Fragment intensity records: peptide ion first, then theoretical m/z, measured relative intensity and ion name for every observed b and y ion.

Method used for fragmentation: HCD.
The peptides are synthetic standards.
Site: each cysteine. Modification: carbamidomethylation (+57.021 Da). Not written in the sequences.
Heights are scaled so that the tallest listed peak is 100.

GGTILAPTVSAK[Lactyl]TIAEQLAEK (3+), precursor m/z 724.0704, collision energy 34
115.05, 2 [b2]; 147.11, 24 [y1];
216.10, 35 [b3]; 276.16, 16 [y2];
329.18, 33 [b4]; 347.19, 30 [y3];
359.19, 11 [y6++]; 442.27, 10 [b5];
460.28, 25 [y4]; 513.30, 9 [b6];
588.34, 25 [y5]; 610.36, 3 [b7];
717.38, 33 [y6]; 730.40, 2 [y13++];
788.41, 100 [y7]; 829.45, 12 [y15++];
855.97, 3 [b17++]; 864.97, 3 [y16++];
897.50, 3 [b10]; 901.50, 46 [y8];
968.54, 3 [b11]; 1002.55, 89 [y9];
1202.66, 31 [y10]; 1269.70, 2 [b13];
1273.70, 20 [y11]; 1360.73, 42 [y12];
1459.80, 11 [y13]; 1560.85, 6 [y14]

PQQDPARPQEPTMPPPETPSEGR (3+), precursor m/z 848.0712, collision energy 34
175.12, 9 [y1]; 181.10, 5 [y3++];
226.12, 49 [b2]; 232.14, 10 [y2];
354.18, 10 [b3]; 436.71, 16 [y8++];
469.20, 24 [b4]; 485.24, 85 [y9++];
509.76, 4 [b9++]; 533.76, 69 [y10++];
545.27, 13 [y5]; 566.26, 3 [b5];
574.28, 17 [b10++]; 622.80, 3 [b11++];
646.32, 29 [y6]; 673.33, 16 [b12++];
738.85, 3 [b13++]; 775.36, 6 [y7];
787.38, 2 [b14++]; 793.40, 11 [b7];
872.41, 61 [y8]; 969.46, 77 [y9];
1018.51, 7 [b9]; 1037.50, 64 [y19++];
1066.52, 100 [y10]; 1095.02, 8 [y20++];
1147.55, 16 [b10]; 1159.05, 16 [y21++];
1197.56, 8 [y11]; 1223.08, 3 [y22++];
1298.60, 5 [y12]; 1345.65, 10 [b12];
1395.66, 7 [y13]; 1476.69, 35 [b13]

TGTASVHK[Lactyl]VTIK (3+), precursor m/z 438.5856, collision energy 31
147.11, 83 [y1]; 159.08, 100 [b2];
260.12, 19 [b3]; 260.20, 30 [y2];
399.25, 60 [y6++]; 418.19, 4 [b5];
448.78, 15 [y7++]; 460.31, 21 [y4];
477.26, 17 [b9++]; 492.30, 47 [y8++];
527.78, 1 [b10++]; 527.82, 55 [y9++];
578.34, 33 [y10++]; 606.85, 60 [y11++];
654.32, 9 [b7]; 660.43, 32 [y5];
797.49, 34 [y6]; 896.56, 12 [y7];
953.51, 10 [b9]; 983.59, 10 [y8];
1054.63, 1 [y9]; 1167.64, 1 [b11]